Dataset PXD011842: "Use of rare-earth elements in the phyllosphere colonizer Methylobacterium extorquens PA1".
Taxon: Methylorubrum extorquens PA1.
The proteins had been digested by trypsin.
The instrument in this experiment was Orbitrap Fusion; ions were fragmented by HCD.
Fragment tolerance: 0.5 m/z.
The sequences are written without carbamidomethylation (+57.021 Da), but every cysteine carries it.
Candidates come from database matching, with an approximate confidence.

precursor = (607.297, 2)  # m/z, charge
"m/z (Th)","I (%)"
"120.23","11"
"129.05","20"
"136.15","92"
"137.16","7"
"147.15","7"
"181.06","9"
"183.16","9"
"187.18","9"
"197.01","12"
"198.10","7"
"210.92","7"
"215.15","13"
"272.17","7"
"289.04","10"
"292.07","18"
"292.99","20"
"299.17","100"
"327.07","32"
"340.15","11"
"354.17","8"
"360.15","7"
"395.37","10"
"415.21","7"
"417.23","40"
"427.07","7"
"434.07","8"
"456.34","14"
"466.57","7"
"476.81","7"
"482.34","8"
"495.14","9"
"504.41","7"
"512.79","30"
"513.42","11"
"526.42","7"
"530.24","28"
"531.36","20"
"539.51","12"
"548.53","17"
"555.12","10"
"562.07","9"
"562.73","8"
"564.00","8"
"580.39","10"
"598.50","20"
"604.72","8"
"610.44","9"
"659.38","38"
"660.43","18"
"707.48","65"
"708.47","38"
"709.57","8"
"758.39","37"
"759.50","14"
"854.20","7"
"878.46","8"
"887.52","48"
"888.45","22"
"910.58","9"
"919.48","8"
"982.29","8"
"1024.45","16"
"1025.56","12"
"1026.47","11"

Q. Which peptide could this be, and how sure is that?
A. YYEVELGAGGR
Certainty: 0.99

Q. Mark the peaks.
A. {"215.15": "y2-NH3", "272.17": "y3-NH3", "289.04": "y3", "299.17": "a2", "327.07": "b2", "360.15": "y4", "417.23": "y5", "456.34": "b3", "530.24": "y6", "555.12": "b4", "598.50": "parent-H2O^2", "659.38": "y7", "660.43": "y7+i", "758.39": "y8", "759.50": "y8+i", "854.20": "b7", "887.52": "y9", "888.45": "y9+i", "982.29": "b9"}

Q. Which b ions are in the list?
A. b2, b3, b4, b7 and b9.